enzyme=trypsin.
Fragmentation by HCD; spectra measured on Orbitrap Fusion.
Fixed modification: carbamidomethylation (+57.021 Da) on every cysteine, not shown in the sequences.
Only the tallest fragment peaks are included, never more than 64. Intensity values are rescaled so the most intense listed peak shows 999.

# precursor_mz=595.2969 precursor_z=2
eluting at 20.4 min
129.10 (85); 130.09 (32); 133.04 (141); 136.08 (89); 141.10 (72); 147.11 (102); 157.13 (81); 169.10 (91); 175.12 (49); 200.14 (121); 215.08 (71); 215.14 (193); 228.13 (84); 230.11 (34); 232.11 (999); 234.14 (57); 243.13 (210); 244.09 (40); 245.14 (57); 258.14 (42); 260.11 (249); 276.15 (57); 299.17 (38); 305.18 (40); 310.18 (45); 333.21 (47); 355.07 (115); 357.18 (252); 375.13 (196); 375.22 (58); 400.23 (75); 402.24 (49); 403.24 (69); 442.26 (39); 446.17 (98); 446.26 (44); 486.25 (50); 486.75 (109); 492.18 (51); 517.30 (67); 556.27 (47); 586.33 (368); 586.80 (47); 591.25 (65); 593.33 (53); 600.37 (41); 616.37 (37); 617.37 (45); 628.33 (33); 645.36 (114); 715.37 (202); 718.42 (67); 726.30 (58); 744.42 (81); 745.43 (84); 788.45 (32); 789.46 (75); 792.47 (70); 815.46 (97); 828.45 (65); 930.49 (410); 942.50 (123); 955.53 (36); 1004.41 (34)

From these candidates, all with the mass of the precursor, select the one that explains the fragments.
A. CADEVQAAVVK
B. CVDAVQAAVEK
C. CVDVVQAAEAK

B, sequence CVDAVQAAVEK. Matching b and y ions: 1 for A, 12 for B and 6 for C.

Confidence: 0.99
What each peak is: 147.11 (y1), 276.15 (y2), 375.22 (y3), 446.26 (y4), 517.30 (y5), 645.36 (y6), 744.42 (y7), 815.46 (y8), 930.49 (y9), 260.11 (b2), 375.13 (b3), 446.17 (b4), 129.10 (y1-H2O), 130.09 (y1-NH3), 258.14 (y2-H2O), 628.33 (y6-NH3), 133.04 (a1), 232.11 (a2), 200.14 (internal-VQ-CO), 228.13 (internal-VQ), 299.17 (internal-AVQ)